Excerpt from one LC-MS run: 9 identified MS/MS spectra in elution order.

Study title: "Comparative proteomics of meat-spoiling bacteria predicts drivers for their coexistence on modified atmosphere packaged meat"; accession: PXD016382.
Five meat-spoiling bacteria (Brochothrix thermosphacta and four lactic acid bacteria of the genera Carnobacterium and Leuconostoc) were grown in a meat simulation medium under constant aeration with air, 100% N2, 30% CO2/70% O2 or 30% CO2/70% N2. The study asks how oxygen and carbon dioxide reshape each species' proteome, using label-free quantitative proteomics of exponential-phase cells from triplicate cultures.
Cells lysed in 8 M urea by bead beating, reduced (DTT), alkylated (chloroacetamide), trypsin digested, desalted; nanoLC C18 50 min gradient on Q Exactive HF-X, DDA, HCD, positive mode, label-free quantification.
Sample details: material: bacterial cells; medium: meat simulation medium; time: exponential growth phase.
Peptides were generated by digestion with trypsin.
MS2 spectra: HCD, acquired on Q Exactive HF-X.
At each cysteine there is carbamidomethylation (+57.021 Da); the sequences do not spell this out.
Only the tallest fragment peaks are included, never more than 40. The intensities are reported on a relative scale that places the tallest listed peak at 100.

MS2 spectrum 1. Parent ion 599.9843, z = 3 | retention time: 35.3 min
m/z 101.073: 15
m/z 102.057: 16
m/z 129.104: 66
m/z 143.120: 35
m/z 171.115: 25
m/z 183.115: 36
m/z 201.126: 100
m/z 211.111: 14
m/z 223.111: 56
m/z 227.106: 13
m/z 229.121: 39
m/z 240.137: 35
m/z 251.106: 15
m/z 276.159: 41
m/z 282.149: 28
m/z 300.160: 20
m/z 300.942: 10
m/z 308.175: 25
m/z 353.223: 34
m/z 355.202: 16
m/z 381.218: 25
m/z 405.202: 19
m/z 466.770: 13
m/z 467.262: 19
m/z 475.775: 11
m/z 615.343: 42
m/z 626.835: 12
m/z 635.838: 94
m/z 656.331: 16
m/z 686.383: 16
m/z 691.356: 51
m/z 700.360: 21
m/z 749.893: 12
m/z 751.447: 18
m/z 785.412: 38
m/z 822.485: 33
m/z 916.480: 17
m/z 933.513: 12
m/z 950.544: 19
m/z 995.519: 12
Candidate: EVAVEPEKTEAPIEKE 99%
Precursor error: +14.8 ppm | Intensity explained: 64% | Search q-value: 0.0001
Marked peaks:
m/z 101.073: 15 (unknown)
m/z 102.057: 16 (a1+)
m/z 129.104: 66 (unknown)
m/z 143.120: 35 (int. VA-CO)
m/z 171.115: 25 (int. VA)
m/z 183.115: 36 (unknown)
m/z 201.126: 100 (a2+)
m/z 211.111: 14 (b2-H2O+)
m/z 223.111: 56 (unknown)
m/z 227.106: 13 (int. EP)
m/z 229.121: 39 (b2+)
m/z 240.137: 35 (unknown)
m/z 251.106: 15 (unknown)
m/z 276.159: 41 (y2+)
m/z 282.149: 28 (b3-H2O+)
m/z 300.160: 20 (b3+)
m/z 300.942: 10 (unknown)
m/z 308.175: 25 (y5++)
m/z 353.223: 34 (unknown)
m/z 355.202: 16 (int. PEK)
m/z 381.218: 25 (b4-H2O+)
m/z 405.202: 19 (y3+)
m/z 466.770: 13 (unknown)
m/z 467.262: 19 (unknown)
m/z 475.775: 11 (unknown)
m/z 615.343: 42 (y5+)
m/z 626.835: 12 (y11-H2O++)
m/z 635.838: 94 (y11++)
m/z 656.331: 16 (int. PEKTEA)
m/z 686.383: 16 (y6+)
m/z 691.356: 51 (y12-H2O++)
m/z 700.360: 21 (y12++)
m/z 749.893: 12 (y13++)
m/z 751.447: 18 (unknown)
m/z 785.412: 38 (y14++)
m/z 822.485: 33 (unknown)
m/z 916.480: 17 (y8+)
m/z 933.513: 12 (unknown)
m/z 950.544: 19 (unknown)
m/z 995.519: 12 (unknown)

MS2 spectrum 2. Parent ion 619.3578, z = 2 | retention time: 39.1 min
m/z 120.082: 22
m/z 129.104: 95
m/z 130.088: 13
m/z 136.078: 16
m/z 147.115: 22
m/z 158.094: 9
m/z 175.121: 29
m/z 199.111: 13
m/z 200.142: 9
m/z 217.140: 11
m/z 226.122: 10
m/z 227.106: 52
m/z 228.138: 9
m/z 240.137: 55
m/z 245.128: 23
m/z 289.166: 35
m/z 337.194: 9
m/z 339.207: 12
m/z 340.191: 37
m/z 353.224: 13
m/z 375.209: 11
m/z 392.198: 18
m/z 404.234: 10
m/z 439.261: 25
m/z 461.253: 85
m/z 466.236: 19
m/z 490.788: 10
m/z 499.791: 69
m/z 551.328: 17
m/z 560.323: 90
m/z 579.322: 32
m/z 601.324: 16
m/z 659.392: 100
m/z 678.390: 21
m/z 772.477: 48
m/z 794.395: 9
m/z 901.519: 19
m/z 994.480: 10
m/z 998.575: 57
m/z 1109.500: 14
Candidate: [Gln->pyro-Glu]-QKPEIVVGTAGR 99%
Precursor error: +14.9 ppm | Intensity explained: 69% | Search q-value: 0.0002
Marked peaks:
m/z 120.082: 22 (unknown)
m/z 129.104: 95 (unknown)
m/z 130.088: 13 (unknown)
m/z 136.078: 16 (unknown)
m/z 147.115: 22 (unknown)
m/z 158.094: 9 (y1-NH3+)
m/z 175.121: 29 (y1+)
m/z 199.111: 13 (int. PE-CO)
m/z 200.142: 9 (unknown)
m/z 217.140: 11 (unknown)
m/z 226.122: 10 (unknown)
m/z 227.106: 52 (int. PE)
m/z 228.138: 9 (unknown)
m/z 240.137: 55 (b2+)
m/z 245.128: 23 (unknown)
m/z 289.166: 35 (unknown)
m/z 337.194: 9 (b3+)
m/z 339.207: 12 (unknown)
m/z 340.191: 37 (int. PEI)
m/z 353.224: 13 (unknown)
m/z 375.209: 11 (unknown)
m/z 392.198: 18 (unknown)
m/z 404.234: 10 (y4+)
m/z 439.261: 25 (int. PEIV)
m/z 461.253: 85 (y5+)
m/z 466.236: 19 (b4+)
m/z 490.788: 10 (y10-H2O++)
m/z 499.791: 69 (y10++)
m/z 551.328: 17 (a5+)
m/z 560.323: 90 (y6+)
m/z 579.322: 32 (b5+)
m/z 601.324: 16 (unknown)
m/z 659.392: 100 (y7+)
m/z 678.390: 21 (b6+)
m/z 772.477: 48 (y8+)
m/z 794.395: 9 (unknown)
m/z 901.519: 19 (y9+)
m/z 994.480: 10 (unknown)
m/z 998.575: 57 (y10+)
m/z 1109.500: 14 (unknown)

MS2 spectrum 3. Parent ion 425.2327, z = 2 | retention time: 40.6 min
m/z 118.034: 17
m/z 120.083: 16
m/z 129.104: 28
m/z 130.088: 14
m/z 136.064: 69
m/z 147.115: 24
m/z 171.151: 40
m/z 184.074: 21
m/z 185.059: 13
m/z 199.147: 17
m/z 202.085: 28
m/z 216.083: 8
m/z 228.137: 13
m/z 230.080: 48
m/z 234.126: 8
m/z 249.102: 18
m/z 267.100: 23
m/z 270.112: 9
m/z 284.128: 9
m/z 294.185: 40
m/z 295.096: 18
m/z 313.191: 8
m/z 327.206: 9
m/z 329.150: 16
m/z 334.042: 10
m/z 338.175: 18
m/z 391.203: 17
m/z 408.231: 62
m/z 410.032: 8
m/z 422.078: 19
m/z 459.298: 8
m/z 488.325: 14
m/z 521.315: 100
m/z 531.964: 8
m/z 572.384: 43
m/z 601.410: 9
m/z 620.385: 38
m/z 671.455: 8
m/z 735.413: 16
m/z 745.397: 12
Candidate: NDVINFK 99%
Precursor error: +13.7 ppm | Intensity explained: 52% | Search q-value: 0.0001
Marked peaks:
m/z 118.034: 17 (unknown)
m/z 120.083: 16 (imm. F)
m/z 129.104: 28 (y1-H2O+)
m/z 130.088: 14 (y1-NH3+)
m/z 136.064: 69 (unknown)
m/z 147.115: 24 (y1+)
m/z 171.151: 40 (unknown)
m/z 184.074: 21 (unknown)
m/z 185.059: 13 (unknown)
m/z 199.147: 17 (unknown)
m/z 202.085: 28 (a2+)
m/z 216.083: 8 (unknown)
m/z 228.137: 13 (int. IN)
m/z 230.080: 48 (b2+)
m/z 234.126: 8 (unknown)
m/z 249.102: 18 (unknown)
m/z 267.100: 23 (unknown)
m/z 270.112: 9 (unknown)
m/z 284.128: 9 (unknown)
m/z 294.185: 40 (y2+)
m/z 295.096: 18 (unknown)
m/z 313.191: 8 (unknown)
m/z 327.206: 9 (int. VIN)
m/z 329.150: 16 (b3+)
m/z 334.042: 10 (unknown)
m/z 338.175: 18 (unknown)
m/z 391.203: 17 (y3-NH3+)
m/z 408.231: 62 (y3+)
m/z 410.032: 8 (unknown)
m/z 422.078: 19 (unknown)
m/z 459.298: 8 (unknown)
m/z 488.325: 14 (unknown)
m/z 521.315: 100 (y4+)
m/z 531.964: 8 (unknown)
m/z 572.384: 43 (unknown)
m/z 601.410: 9 (unknown)
m/z 620.385: 38 (y5+)
m/z 671.455: 8 (unknown)
m/z 735.413: 16 (y6+)
m/z 745.397: 12 (unknown)

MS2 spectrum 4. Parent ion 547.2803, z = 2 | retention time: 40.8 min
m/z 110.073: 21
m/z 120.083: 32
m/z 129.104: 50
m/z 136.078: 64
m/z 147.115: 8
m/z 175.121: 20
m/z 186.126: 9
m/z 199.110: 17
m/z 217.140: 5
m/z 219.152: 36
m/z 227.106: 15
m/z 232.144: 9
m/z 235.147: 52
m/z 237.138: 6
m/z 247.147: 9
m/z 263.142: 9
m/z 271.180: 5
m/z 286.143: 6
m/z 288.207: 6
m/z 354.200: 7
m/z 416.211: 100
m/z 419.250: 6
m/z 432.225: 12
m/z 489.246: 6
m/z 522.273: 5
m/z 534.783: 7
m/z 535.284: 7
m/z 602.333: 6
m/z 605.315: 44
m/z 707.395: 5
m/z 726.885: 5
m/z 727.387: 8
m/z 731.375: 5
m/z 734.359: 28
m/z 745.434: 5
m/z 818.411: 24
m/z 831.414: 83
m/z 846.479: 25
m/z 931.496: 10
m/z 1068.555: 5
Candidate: VYPEGEMLR 99%
Precursor error: +17.1 ppm | Intensity explained: 58% | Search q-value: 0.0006
Marked peaks:
m/z 110.073: 21 (unknown)
m/z 120.083: 32 (unknown)
m/z 129.104: 50 (unknown)
m/z 136.078: 64 (imm. Y)
m/z 147.115: 8 (unknown)
m/z 175.121: 20 (y1+)
m/z 186.126: 9 (unknown)
m/z 199.110: 17 (int. PE-CO)
m/z 217.140: 5 (unknown)
m/z 219.152: 36 (unknown)
m/z 227.106: 15 (int. PE)
m/z 232.144: 9 (unknown)
m/z 235.147: 52 (a2+)
m/z 237.138: 6 (unknown)
m/z 247.147: 9 (unknown)
m/z 263.142: 9 (b2+)
m/z 271.180: 5 (y2-NH3+)
m/z 286.143: 6 (unknown)
m/z 288.207: 6 (y2+)
m/z 354.200: 7 (unknown)
m/z 416.211: 100 (y7++)
m/z 419.250: 6 (y3+)
m/z 432.225: 12 (unknown)
m/z 489.246: 6 (b4+)
m/z 522.273: 5 (unknown)
m/z 534.783: 7 (unknown)
m/z 535.284: 7 (unknown)
m/z 602.333: 6 (unknown)
m/z 605.315: 44 (y5+)
m/z 707.395: 5 (unknown)
m/z 726.885: 5 (unknown)
m/z 727.387: 8 (unknown)
m/z 731.375: 5 (unknown)
m/z 734.359: 28 (y6+)
m/z 745.434: 5 (unknown)
m/z 818.411: 24 (unknown)
m/z 831.414: 83 (y7+)
m/z 846.479: 25 (unknown)
m/z 931.496: 10 (unknown)
m/z 1068.555: 5 (unknown)
Probably co-isolated: GKDGLVHISELANER [z=3] - 186.126 (b2+), 602.333 (y5+), 707.395 (b7+), 731.375 (y6+), 818.411 (y7+), 931.496 (y8+), 1068.555 (y9+)

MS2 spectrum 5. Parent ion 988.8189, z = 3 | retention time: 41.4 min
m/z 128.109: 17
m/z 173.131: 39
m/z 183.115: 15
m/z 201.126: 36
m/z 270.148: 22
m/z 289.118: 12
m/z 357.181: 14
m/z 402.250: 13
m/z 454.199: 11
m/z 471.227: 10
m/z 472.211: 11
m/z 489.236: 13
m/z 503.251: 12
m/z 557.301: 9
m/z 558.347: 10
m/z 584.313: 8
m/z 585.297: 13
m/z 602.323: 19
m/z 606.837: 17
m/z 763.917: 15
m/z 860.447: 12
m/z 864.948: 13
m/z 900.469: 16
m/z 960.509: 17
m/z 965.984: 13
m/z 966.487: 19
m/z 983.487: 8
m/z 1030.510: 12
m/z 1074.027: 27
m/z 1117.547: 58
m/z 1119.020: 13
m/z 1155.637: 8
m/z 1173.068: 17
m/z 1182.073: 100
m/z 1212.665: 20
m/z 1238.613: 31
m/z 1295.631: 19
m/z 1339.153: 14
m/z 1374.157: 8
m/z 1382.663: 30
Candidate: VTSSNIESSEMASDSNIGPYSHLRPASK 99%
Precursor error: +14.1 ppm | Intensity explained: 86% | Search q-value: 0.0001
Marked peaks:
m/z 128.109: 17 (unknown)
m/z 173.131: 39 (a2+)
m/z 183.115: 15 (b2-H2O+)
m/z 201.126: 36 (b2+)
m/z 270.148: 22 (b3-H2O+)
m/z 289.118: 12 (int. SSN)
m/z 357.181: 14 (b4-H2O+)
m/z 402.250: 13 (unknown)
m/z 454.199: 11 (unknown)
m/z 471.227: 10 (b5-H2O+)
m/z 472.211: 11 (b5-NH3+)
m/z 489.236: 13 (b5+)
m/z 503.251: 12 (unknown)
m/z 557.301: 9 (unknown)
m/z 558.347: 10 (y5+)
m/z 584.313: 8 (b6-H2O+)
m/z 585.297: 13 (b6-NH3+)
m/z 602.323: 19 (b6+)
m/z 606.837: 17 (y11++)
m/z 763.917: 15 (y14++)
m/z 860.447: 12 (unknown)
m/z 864.948: 13 (y16++)
m/z 900.469: 16 (y17++)
m/z 960.509: 17 (unknown)
m/z 965.984: 13 (y18++)
m/z 966.487: 19 (y18++ isotope)
m/z 983.487: 8 (unknown)
m/z 1030.510: 12 (y19++)
m/z 1074.027: 27 (y20++)
m/z 1117.547: 58 (y21++)
m/z 1119.020: 13 (unknown)
m/z 1155.637: 8 (y10+)
m/z 1173.068: 17 (y22-H2O++)
m/z 1182.073: 100 (y22++)
m/z 1212.665: 20 (y11+)
m/z 1238.613: 31 (y23++)
m/z 1295.631: 19 (y24++)
m/z 1339.153: 14 (y25++)
m/z 1374.157: 8 (y26-NH3++)
m/z 1382.663: 30 (y26++)

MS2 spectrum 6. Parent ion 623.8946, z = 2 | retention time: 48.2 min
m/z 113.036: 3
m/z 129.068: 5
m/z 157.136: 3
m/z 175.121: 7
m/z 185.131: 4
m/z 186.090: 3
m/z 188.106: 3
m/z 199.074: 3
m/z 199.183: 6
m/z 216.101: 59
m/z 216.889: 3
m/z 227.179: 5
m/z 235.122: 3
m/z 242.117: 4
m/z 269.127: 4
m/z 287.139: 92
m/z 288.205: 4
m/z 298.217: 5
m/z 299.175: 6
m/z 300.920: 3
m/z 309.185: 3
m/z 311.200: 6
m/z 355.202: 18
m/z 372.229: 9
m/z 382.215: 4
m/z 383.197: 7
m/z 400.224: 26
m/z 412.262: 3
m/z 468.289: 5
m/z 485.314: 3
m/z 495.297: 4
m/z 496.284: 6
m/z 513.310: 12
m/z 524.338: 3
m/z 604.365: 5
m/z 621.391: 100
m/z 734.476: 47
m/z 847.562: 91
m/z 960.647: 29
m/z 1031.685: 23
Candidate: TNAILLPHVIR 99%
Precursor error: +15.2 ppm | Intensity explained: 93% | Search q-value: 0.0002
Marked peaks:
m/z 113.036: 3 (unknown)
m/z 129.068: 5 (unknown)
m/z 157.136: 3 (int. AI-CO)
m/z 175.121: 7 (y1+)
m/z 185.131: 4 (int. AI)
m/z 186.090: 3 (int. NA)
m/z 188.106: 3 (a2+)
m/z 199.074: 3 (b2-NH3+)
m/z 199.183: 6 (int. IL-CO)
m/z 216.101: 59 (b2+)
m/z 216.889: 3 (unknown)
m/z 227.179: 5 (int. IL)
m/z 235.122: 3 (int. PH)
m/z 242.117: 4 (unknown)
m/z 269.127: 4 (b3-H2O+)
m/z 287.139: 92 (b3+)
m/z 288.205: 4 (y2+)
m/z 298.217: 5 (int. AIL)
m/z 299.175: 6 (int. NAI)
m/z 300.920: 3 (unknown)
m/z 309.185: 3 (unknown)
m/z 311.200: 6 (y5++)
m/z 355.202: 18 (unknown)
m/z 372.229: 9 (a4+)
m/z 382.215: 4 (b4-H2O+)
m/z 383.197: 7 (b4-NH3+)
m/z 400.224: 26 (b4+)
m/z 412.262: 3 (int. NAIL)
m/z 468.289: 5 (unknown)
m/z 485.314: 3 (a5+)
m/z 495.297: 4 (b5-H2O+)
m/z 496.284: 6 (b5-NH3+)
m/z 513.310: 12 (b5+)
m/z 524.338: 3 (y4+)
m/z 604.365: 5 (y5-NH3+)
m/z 621.391: 100 (y5+)
m/z 734.476: 47 (y6+)
m/z 847.562: 91 (y7+)
m/z 960.647: 29 (y8+)
m/z 1031.685: 23 (y9+)

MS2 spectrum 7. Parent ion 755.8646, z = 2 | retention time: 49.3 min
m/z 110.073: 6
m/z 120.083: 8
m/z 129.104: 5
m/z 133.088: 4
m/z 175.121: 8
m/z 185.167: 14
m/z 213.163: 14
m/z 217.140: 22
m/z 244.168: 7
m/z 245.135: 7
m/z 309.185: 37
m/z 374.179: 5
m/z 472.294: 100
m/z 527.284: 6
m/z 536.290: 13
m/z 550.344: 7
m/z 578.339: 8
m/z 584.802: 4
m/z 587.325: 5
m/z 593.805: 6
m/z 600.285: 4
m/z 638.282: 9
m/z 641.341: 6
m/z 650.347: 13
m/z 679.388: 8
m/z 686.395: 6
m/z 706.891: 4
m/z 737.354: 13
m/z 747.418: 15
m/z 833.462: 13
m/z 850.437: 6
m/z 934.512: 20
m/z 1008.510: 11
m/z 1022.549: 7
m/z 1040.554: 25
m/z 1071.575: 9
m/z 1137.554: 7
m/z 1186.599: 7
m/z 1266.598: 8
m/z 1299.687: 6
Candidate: MIEEGTIVTAMCR 99%
Precursor error: +10.4 ppm | Intensity explained: 20% | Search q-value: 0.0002
Marked peaks:
m/z 110.073: 6 (unknown)
m/z 120.083: 8 (unknown)
m/z 129.104: 5 (unknown)
m/z 133.088: 4 (unknown)
m/z 175.121: 8 (y1+)
m/z 185.167: 14 (unknown)
m/z 213.163: 14 (unknown)
m/z 217.140: 22 (a2+)
m/z 244.168: 7 (unknown)
m/z 245.135: 7 (b2+)
m/z 309.185: 37 (unknown)
m/z 374.179: 5 (b3+)
m/z 472.294: 100 (unknown)
m/z 527.284: 6 (unknown)
m/z 536.290: 13 (unknown)
m/z 550.344: 7 (unknown)
m/z 578.339: 8 (unknown)
m/z 584.802: 4 (unknown)
m/z 587.325: 5 (unknown)
m/z 593.805: 6 (unknown)
m/z 600.285: 4 (unknown)
m/z 638.282: 9 (y5+)
m/z 641.341: 6 (unknown)
m/z 650.347: 13 (unknown)
m/z 679.388: 8 (unknown)
m/z 686.395: 6 (unknown)
m/z 706.891: 4 (unknown)
m/z 737.354: 13 (y6+)
m/z 747.418: 15 (unknown)
m/z 833.462: 13 (unknown)
m/z 850.437: 6 (y7+)
m/z 934.512: 20 (unknown)
m/z 1008.510: 11 (y9+)
m/z 1022.549: 7 (unknown)
m/z 1040.554: 25 (unknown)
m/z 1071.575: 9 (unknown)
m/z 1137.554: 7 (y10+)
m/z 1186.599: 7 (unknown)
m/z 1266.598: 8 (y11+)
m/z 1299.687: 6 (unknown)
Probably co-isolated: VILDHTFVDPSLR [z=2] - 213.163 (b2+), 472.294 (y4+), 578.339 (b5+), 587.325 (y5+), 679.388 (b6+), 686.395 (y6+), 833.462 (y7+), 934.512 (y8+), 1040.554 (b9+), 1071.575 (y9+), 1186.599 (y10+), 1299.687 (y11+)

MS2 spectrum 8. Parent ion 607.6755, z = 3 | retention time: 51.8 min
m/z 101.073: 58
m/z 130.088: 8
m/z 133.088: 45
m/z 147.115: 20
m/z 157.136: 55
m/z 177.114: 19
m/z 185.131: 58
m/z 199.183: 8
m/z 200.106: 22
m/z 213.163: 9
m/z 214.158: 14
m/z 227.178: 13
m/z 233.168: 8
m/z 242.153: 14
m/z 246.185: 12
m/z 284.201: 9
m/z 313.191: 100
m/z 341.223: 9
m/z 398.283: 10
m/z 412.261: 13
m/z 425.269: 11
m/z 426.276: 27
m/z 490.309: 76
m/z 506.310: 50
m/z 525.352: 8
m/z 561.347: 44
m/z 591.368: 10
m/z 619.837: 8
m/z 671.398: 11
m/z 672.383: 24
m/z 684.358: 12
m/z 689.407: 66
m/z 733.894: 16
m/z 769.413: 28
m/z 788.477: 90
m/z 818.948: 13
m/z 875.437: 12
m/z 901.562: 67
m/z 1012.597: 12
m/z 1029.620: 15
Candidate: ALVAVEGDIDKAVDHLR 90%
Precursor error: +14.0 ppm | Intensity explained: 19% | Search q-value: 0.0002
Marked peaks:
m/z 101.073: 58 (unknown)
m/z 130.088: 8 (unknown)
m/z 133.088: 45 (unknown)
m/z 147.115: 20 (unknown)
m/z 157.136: 55 (a2+)
m/z 177.114: 19 (unknown)
m/z 185.131: 58 (b2+)
m/z 199.183: 8 (unknown)
m/z 200.106: 22 (unknown)
m/z 213.163: 9 (unknown)
m/z 214.158: 14 (unknown)
m/z 227.178: 13 (unknown)
m/z 233.168: 8 (unknown)
m/z 242.153: 14 (unknown)
m/z 246.185: 12 (unknown)
m/z 284.201: 9 (b3+)
m/z 313.191: 100 (unknown)
m/z 341.223: 9 (unknown)
m/z 398.283: 10 (unknown)
m/z 412.261: 13 (unknown)
m/z 425.269: 11 (y3+)
m/z 426.276: 27 (unknown)
m/z 490.309: 76 (unknown)
m/z 506.310: 50 (unknown)
m/z 525.352: 8 (unknown)
m/z 561.347: 44 (unknown)
m/z 591.368: 10 (unknown)
m/z 619.837: 8 (y11++)
m/z 671.398: 11 (unknown)
m/z 672.383: 24 (unknown)
m/z 684.358: 12 (y12++)
m/z 689.407: 66 (unknown)
m/z 733.894: 16 (y13++)
m/z 769.413: 28 (y14++)
m/z 788.477: 90 (unknown)
m/z 818.948: 13 (y15++)
m/z 875.437: 12 (unknown)
m/z 901.562: 67 (unknown)
m/z 1012.597: 12 (unknown)
m/z 1029.620: 15 (unknown)
Probably co-isolated: LAQLVQAPFVK [z=2] - 147.115 (y1+), 246.185 (y2+), 313.191 (b3+), 426.276 (b4+), 490.309 (y4+), 561.347 (y5+), 689.407 (y6+), 788.477 (y7+), 901.562 (y8+), 1029.620 (y9+)

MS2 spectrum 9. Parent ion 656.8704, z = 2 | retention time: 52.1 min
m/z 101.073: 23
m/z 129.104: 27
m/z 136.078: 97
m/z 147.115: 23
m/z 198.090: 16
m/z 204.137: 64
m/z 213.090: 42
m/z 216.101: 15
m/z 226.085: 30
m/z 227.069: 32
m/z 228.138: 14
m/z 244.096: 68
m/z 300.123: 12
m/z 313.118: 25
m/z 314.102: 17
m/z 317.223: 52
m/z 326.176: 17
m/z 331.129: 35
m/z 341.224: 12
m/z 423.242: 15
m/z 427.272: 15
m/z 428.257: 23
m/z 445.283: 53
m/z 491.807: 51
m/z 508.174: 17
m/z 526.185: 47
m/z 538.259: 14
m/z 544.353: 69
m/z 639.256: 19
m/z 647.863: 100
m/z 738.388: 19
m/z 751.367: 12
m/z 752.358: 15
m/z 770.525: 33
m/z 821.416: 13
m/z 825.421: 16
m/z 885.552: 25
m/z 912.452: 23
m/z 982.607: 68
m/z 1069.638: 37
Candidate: QDSPDLLVQLGK 99%
Precursor error: +17.4 ppm | Intensity explained: 81% | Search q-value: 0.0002
Marked peaks:
m/z 101.073: 23 (a1+)
m/z 129.104: 27 (y1-H2O+)
m/z 136.078: 97 (unknown)
m/z 147.115: 23 (y1+)
m/z 198.090: 16 (unknown)
m/z 204.137: 64 (y2+)
m/z 213.090: 42 (int. PD)
m/z 216.101: 15 (a2+)
m/z 226.085: 30 (b2-H2O+)
m/z 227.069: 32 (b2-NH3+)
m/z 228.138: 14 (int. VQ)
m/z 244.096: 68 (b2+)
m/z 300.123: 12 (int. DSP)
m/z 313.118: 25 (b3-H2O+)
m/z 314.102: 17 (b3-NH3+)
m/z 317.223: 52 (y3+)
m/z 326.176: 17 (int. PDL)
m/z 331.129: 35 (b3+)
m/z 341.224: 12 (int. LVQ)
m/z 423.242: 15 (unknown)
m/z 427.272: 15 (y4-H2O+)
m/z 428.257: 23 (y4-NH3+)
m/z 445.283: 53 (y4+)
m/z 491.807: 51 (y9++)
m/z 508.174: 17 (unknown)
m/z 526.185: 47 (b5-NH3+)
m/z 538.259: 14 (unknown)
m/z 544.353: 69 (y5+)
m/z 639.256: 19 (unknown)
m/z 647.863: 100 (precursor-H2O++)
m/z 738.388: 19 (unknown)
m/z 751.367: 12 (b7-H2O+)
m/z 752.358: 15 (b7-NH3+)
m/z 770.525: 33 (y7+)
m/z 821.416: 13 (unknown)
m/z 825.421: 16 (unknown)
m/z 885.552: 25 (y8+)
m/z 912.452: 23 (unknown)
m/z 982.607: 68 (y9+)
m/z 1069.638: 37 (y10+)